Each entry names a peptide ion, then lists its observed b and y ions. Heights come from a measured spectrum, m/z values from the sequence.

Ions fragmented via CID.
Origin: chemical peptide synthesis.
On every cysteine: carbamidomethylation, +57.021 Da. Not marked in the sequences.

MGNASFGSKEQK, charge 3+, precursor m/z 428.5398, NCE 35
Mz 189.069 Int 3 (b2)
Mz 275.171 Int 4 (y2)
Mz 303.112 Int 2 (b3)
Mz 338.685 Int 1 (y6^2+)
Mz 374.149 Int 1 (b4)
Mz 404.214 Int 2 (y3)
Mz 455.735 Int 7 (y8^2+)
Mz 461.181 Int 1 (b5)
Mz 491.254 Int 12 (y9^2+)
Mz 505.224 Int 4 (b10^2+)
Mz 548.275 Int 19 (y10^2+)
Mz 569.253 Int 5 (b11^2+)
Mz 576.786 Int 100 (y11^2+)
Mz 676.362 Int 1 (y6)

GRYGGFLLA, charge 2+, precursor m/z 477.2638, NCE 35
Mz 203.139 Int 7 (y2)
Mz 316.223 Int 1 (y3)
Mz 376.198 Int 8 (b7^2+)
Mz 432.740 Int 100 (b8^2+)
Mz 638.305 Int 3 (b6)
Mz 751.389 Int 26 (b7)
Mz 864.473 Int 2 (b8)

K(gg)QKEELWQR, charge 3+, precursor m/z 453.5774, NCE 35
Mz 175.119 Int 5 (y1)
Mz 245.132 Int 10 (y3^2+)
Mz 301.674 Int 16 (y4^2+)
Mz 303.178 Int 34 (y2)
Mz 314.674 Int 11 (b4^2+)
Mz 366.195 Int 2 (y5^2+)
Mz 371.204 Int 18 (b2)
Mz 379.196 Int 24 (b5^2+)
Mz 430.717 Int 2 (y6^2+)
Mz 435.738 Int 75 (b6^2+)
Mz 489.257 Int 100 (y3)
Mz 494.764 Int 22 (y7^2+)
Mz 499.299 Int 7 (b3)
Mz 528.777 Int 17 (b7^2+)
Mz 558.793 Int 7 (y8^2+)
Mz 592.807 Int 3 (b8^2+)
Mz 602.341 Int 31 (y4)
Mz 628.341 Int 4 (b4)
Mz 731.383 Int 6 (y5)
Mz 757.384 Int 12 (b5)
Mz 860.426 Int 2 (y6)
Mz 870.468 Int 7 (b6)

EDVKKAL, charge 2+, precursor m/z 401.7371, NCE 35
Mz 132.102 Int 10 (y1)
Mz 203.139 Int 12 (y2)
Mz 245.077 Int 20 (b2)
Mz 279.702 Int 100 (y5^2+)
Mz 331.234 Int 18 (y3)
Mz 336.190 Int 32 (b6^2+)
Mz 337.216 Int 24 (y6^2+)
Mz 344.145 Int 3 (b3)
Mz 459.329 Int 20 (y4)
Mz 472.240 Int 1 (b4)
Mz 558.397 Int 41 (y5)
Mz 600.335 Int 8 (b5)
Mz 671.372 Int 23 (b6)
Mz 673.424 Int 2 (y6)

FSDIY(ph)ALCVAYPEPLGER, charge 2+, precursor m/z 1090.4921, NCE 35
Mz 361.183 Int 2 (y3)
Mz 571.320 Int 12 (y5)
Mz 700.362 Int 2 (y6)
Mz 706.248 Int 4 (b5)
Mz 777.286 Int 3 (b6)
Mz 797.415 Int 100 (y7)
Mz 890.370 Int 9 (b7)
Mz 915.928 Int 2 (y15^2+)
Mz 960.479 Int 76 (y8)
Mz 973.442 Int 2 (y16^2+)
Mz 1016.958 Int 2 (y17^2+)
Mz 1031.516 Int 39 (y9)
Mz 1050.400 Int 11 (b8)
Mz 1130.584 Int 14 (y10)
Mz 1149.469 Int 15 (b9)
Mz 1220.506 Int 35 (b10)
Mz 1290.615 Int 17 (y11)
Mz 1383.569 Int 42 (b11)
Mz 1403.699 Int 5 (y12)
Mz 1474.736 Int 7 (y13)
Mz 1480.622 Int 1 (b12)
Mz 1609.664 Int 5 (b13)
Mz 1717.766 Int 1 (y14)
Mz 1819.801 Int 2 (b15)

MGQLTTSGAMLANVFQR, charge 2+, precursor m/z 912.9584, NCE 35
Mz 303.178 Int 11 (y2)
Mz 317.128 Int 9 (b3)
Mz 430.212 Int 5 (b4)
Mz 450.246 Int 57 (y3)
Mz 531.260 Int 12 (b5)
Mz 549.314 Int 20 (y4)
Mz 553.792 Int 2 (y10^2+)
Mz 597.308 Int 6 (y11^2+)
Mz 632.307 Int 2 (b6)
Mz 647.832 Int 3 (y12^2+)
Mz 663.357 Int 100 (y5)
Mz 698.356 Int 4 (y13^2+)
Mz 719.339 Int 14 (b7)
Mz 734.394 Int 100 (y6)
Mz 754.898 Int 6 (y14^2+)
Mz 776.361 Int 11 (b8)
Mz 818.927 Int 4 (y15^2+)
Mz 847.478 Int 86 (y7)
Mz 978.438 Int 80 (b10)
Mz 1049.556 Int 29 (y9)
Mz 1091.522 Int 42 (b11)
Mz 1106.578 Int 69 (y10)
Mz 1162.559 Int 40 (b12)
Mz 1193.609 Int 52 (y11)
Mz 1276.602 Int 11 (b13)
Mz 1294.657 Int 44 (y12)
Mz 1375.671 Int 53 (b14)
Mz 1395.705 Int 37 (y13)
Mz 1508.789 Int 7 (y14)
Mz 1522.739 Int 13 (b15)
Mz 1650.798 Int 20 (b16)

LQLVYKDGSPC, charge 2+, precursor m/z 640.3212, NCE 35
Mz 242.150 Int 38 (b2)
Mz 276.101 Int 63 (y2)
Mz 355.234 Int 39 (b3)
Mz 363.133 Int 4 (y3)
Mz 373.234 Int 1 (b6^2+)
Mz 420.155 Int 2 (y4)
Mz 454.302 Int 28 (b4)
Mz 502.774 Int 3 (b9^2+)
Mz 519.750 Int 2 (y9^2+)
Mz 535.182 Int 14 (y5)
Mz 551.301 Int 10 (b10^2+)
Mz 583.779 Int 8 (y10^2+)
Mz 617.366 Int 17 (b5)
Mz 663.277 Int 23 (y6)
Mz 745.461 Int 7 (b6)
Mz 826.340 Int 93 (y7)
Mz 860.488 Int 6 (b7)
Mz 917.509 Int 6 (b8)
Mz 925.408 Int 56 (y8)
Mz 1004.541 Int 100 (b9)
Mz 1038.492 Int 93 (y9)

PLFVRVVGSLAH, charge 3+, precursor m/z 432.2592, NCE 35
Mz 156.077 Int 8 (y1)
Mz 211.144 Int 12 (b2)
Mz 227.114 Int 1 (y2)
Mz 307.195 Int 3 (b5^2+)
Mz 340.198 Int 1 (y3)
Mz 356.729 Int 4 (b6^2+)
Mz 358.213 Int 4 (b3)
Mz 406.263 Int 8 (b7^2+)
Mz 419.748 Int 5 (y8^2+)
Mz 469.283 Int 14 (y9^2+)
Mz 478.290 Int 3 (b9^2+)
Mz 484.251 Int 6 (y5)
Mz 534.832 Int 4 (b10^2+)
Mz 542.817 Int 100 (y10^2+)
Mz 570.350 Int 4 (b11^2+)
Mz 583.320 Int 2 (y6)
Mz 599.359 Int 39 (y11^2+)
Mz 712.450 Int 2 (b6)
Mz 955.572 Int 1 (b9)

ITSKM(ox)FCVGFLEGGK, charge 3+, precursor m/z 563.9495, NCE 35
Mz 215.139 Int 13 (b2)
Mz 261.156 Int 5 (y3)
Mz 325.679 Int 3 (y6^2+)
Mz 390.198 Int 8 (y4)
Mz 403.724 Int 6 (y8^2+)
Mz 442.704 Int 21 (b7^2+)
Mz 483.739 Int 9 (y9^2+)
Mz 492.238 Int 23 (b8^2+)
Mz 503.282 Int 14 (y5)
Mz 520.749 Int 9 (b9^2+)
Mz 577.301 Int 1 (b5)
Mz 594.283 Int 6 (b10^2+)
Mz 650.351 Int 19 (y6)
Mz 694.839 Int 3 (y12^2+)
Mz 707.372 Int 74 (y7)
Mz 715.346 Int 5 (b12^2+)
Mz 724.370 Int 4 (b6)
Mz 738.355 Int 100 (y13^2+)
Mz 772.368 Int 3 (b14^2+)
Mz 788.879 Int 74 (y14^2+)
Mz 806.441 Int 23 (y8)
Mz 884.400 Int 6 (b7)
Mz 983.469 Int 1 (b8)

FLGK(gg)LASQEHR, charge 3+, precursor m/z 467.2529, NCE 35
Mz 175.119 Int 1 (y1)
Mz 261.160 Int 11 (b2)
Mz 312.178 Int 2 (y2)
Mz 328.659 Int 3 (y5^2+)
Mz 364.178 Int 2 (y6^2+)
Mz 420.720 Int 3 (y7^2+)
Mz 441.220 Int 4 (y3)
Mz 541.789 Int 3 (y8^2+)
Mz 560.319 Int 1 (b4)
Mz 569.279 Int 4 (y4)
Mz 570.299 Int 100 (y9^2+)
Mz 613.320 Int 1 (b10^2+)
Mz 626.841 Int 17 (y10^2+)
Mz 656.311 Int 3 (y5)
Mz 727.348 Int 2 (y6)
Mz 744.440 Int 1 (b6)
Mz 840.432 Int 1 (y7)

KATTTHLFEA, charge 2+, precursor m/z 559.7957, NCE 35
Mz 200.139 Int 2 (b2)
Mz 219.098 Int 4 (y2)
Mz 301.187 Int 2 (b3)
Mz 320.674 Int 4 (b6^2+)
Mz 359.182 Int 2 (y6^2+)
Mz 366.166 Int 8 (y3)
Mz 377.216 Int 14 (b7^2+)
Mz 402.235 Int 2 (b4)
Mz 409.706 Int 1 (y7^2+)
Mz 450.751 Int 27 (b8^2+)
Mz 460.230 Int 3 (y8^2+)
Mz 479.250 Int 8 (y4)
Mz 503.282 Int 7 (b5)
Mz 515.272 Int 100 (b9^2+)
Mz 616.309 Int 7 (y5)
Mz 640.341 Int 16 (b6)
Mz 717.357 Int 32 (y6)
Mz 753.425 Int 33 (b7)
Mz 818.404 Int 3 (y7)
Mz 900.494 Int 29 (b8)
Mz 919.452 Int 7 (y8)
Mz 990.489 Int 12 (y9)

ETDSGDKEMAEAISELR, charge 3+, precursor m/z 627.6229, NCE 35
Mz 288.203 Int 14 (y2)
Mz 309.184 Int 4 (y5^2+)
Mz 344.703 Int 2 (y6^2+)
Mz 409.224 Int 3 (y7^2+)
Mz 417.246 Int 30 (y3)
Mz 444.743 Int 4 (y8^2+)
Mz 497.195 Int 3 (b9^2+)
Mz 504.278 Int 100 (y4)
Mz 510.263 Int 3 (y9^2+)
Mz 532.714 Int 5 (b10^2+)
Mz 574.784 Int 3 (y10^2+)
Mz 597.235 Int 27 (b11^2+)
Mz 605.205 Int 4 (b6)
Mz 617.362 Int 60 (y5)
Mz 632.754 Int 15 (b12^2+)
Mz 638.832 Int 1 (y11^2+)
Mz 688.399 Int 32 (y6)
Mz 689.296 Int 55 (b13^2+)
Mz 696.345 Int 3 (y12^2+)
Mz 724.856 Int 7 (y13^2+)
Mz 733.300 Int 30 (b7)
Mz 768.372 Int 5 (y14^2+)
Mz 797.333 Int 8 (b15^2+)
Mz 817.441 Int 16 (y7)
Mz 825.886 Int 16 (y15^2+)
Mz 853.875 Int 10 (b16^2+)
Mz 862.342 Int 2 (b8)
Mz 876.409 Int 4 (y16^2+)
Mz 888.479 Int 5 (y8)
Mz 993.383 Int 4 (b9)
Mz 1064.420 Int 6 (b10)
Mz 1193.463 Int 2 (b11)
Mz 1264.500 Int 4 (b12)